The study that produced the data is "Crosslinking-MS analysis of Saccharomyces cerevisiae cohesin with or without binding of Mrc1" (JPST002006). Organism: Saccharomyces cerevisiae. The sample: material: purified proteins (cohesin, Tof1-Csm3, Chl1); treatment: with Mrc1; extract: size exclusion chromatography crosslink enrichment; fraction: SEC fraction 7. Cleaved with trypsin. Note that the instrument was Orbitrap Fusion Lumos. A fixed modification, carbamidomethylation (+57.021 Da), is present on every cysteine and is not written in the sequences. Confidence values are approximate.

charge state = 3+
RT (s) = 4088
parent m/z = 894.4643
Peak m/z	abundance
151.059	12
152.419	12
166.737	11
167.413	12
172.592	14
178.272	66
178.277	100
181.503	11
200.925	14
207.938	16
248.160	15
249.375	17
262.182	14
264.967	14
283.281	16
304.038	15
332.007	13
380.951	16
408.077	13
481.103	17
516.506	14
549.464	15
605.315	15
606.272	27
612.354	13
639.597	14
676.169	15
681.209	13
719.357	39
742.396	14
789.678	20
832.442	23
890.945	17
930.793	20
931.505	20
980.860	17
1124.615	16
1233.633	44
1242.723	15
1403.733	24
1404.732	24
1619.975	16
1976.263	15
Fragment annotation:
248.160  y2
606.272  y5
719.357  y6
832.442  y7
931.505  y8
1233.633  y11
1403.733  y13
1404.732  y13 isotope
What it could be:
1. KLSNDNFLQFAGLSSQVLIDENTK: 0.90
Mods: none
Elemental formula: C118H189N31O40
Theoretical neutral mass: 2680.3708 Da
Mass error: +0.1 ppm
Share of listed intensity explained: 25%
Source protein: Importin subunit beta-1 (KAP95, Q06142)
Residues: 31-54
Measured neutral mass: 2680.371 Da
Residues whose order the peaks leave open: K1-A11, G12-L13, S14-Q16, D20-N22, T23-K24